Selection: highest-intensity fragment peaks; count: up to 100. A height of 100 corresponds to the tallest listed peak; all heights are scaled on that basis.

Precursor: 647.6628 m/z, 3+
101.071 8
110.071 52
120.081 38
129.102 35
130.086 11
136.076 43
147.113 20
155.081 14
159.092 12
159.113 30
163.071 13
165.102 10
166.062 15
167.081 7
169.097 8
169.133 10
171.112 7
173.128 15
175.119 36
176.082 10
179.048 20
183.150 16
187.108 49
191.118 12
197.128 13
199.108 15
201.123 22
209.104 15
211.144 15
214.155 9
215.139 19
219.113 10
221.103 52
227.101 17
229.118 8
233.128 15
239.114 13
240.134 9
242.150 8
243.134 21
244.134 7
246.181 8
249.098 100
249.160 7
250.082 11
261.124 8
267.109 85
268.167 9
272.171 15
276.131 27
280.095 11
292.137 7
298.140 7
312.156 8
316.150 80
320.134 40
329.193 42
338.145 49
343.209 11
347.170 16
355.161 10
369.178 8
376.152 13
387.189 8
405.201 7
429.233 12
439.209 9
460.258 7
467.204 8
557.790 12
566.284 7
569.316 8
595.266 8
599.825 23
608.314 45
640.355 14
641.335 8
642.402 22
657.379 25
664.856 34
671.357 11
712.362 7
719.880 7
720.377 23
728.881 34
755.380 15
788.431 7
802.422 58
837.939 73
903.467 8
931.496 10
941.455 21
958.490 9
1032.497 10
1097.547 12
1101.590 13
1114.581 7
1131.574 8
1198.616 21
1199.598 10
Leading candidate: EHAFQITGVWDASRAPR
Match confidence: firm
Molecular formula: C86H129N27O25
Monoisotopic mass: 1939.9653 Da
Precursor error: +0.7 ppm
Matched intensity: 55%
Bonds covered: 11 of 16
Neutral mass: 1939.967 Da
Residues whose order the peaks leave open: E1-H2, G8-V9, W10-D11, A12-R14
Peak annotations: 175.119 = y1 | 272.171 = y2 | 343.209 = y3 | 657.379 = y6 | 329.193 = y6^2 | 958.490 = y8 | 1114.581 = y10 | 557.790 = y10^2 | 608.314 = y11^2 | 664.856 = y12^2 | 728.881 = y13^2 | 802.422 = y14^2 | 837.939 = y15^2 | 267.109 = b2 | 338.145 = b3 | 569.316 = y5-NH3 | 640.355 = y6-NH3 | 755.380 = y7-NH3 | 941.455 = y8-NH3 | 1097.547 = y10-NH3 | 719.880 = y13-H2O^2 | 720.377 = y13-NH3^2 | 249.098 = b2-H2O | 320.134 = b3-H2O | 467.204 = b4-H2O | 595.266 = b5-H2O | 405.201 = b7-H2O^2 | 239.114 = a2 | 169.097 = int AP | 191.118 = int AF-CO | 197.128 = int IT-H2O | 209.104 = int HA | 214.155 = int QI-CO | 215.139 = int IT | 219.113 = int AF | 242.150 = int QI | 276.131 = int FQ | 347.170 = int AFQ | 460.258 = int AFQI | 101.071 = Q immonium | 110.071 = H immonium | 120.081 = F immonium | 159.092 = W immonium

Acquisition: Conditions of this sample: run type: standard. Which fragmentation method? HCD. Material: synthetic peptides.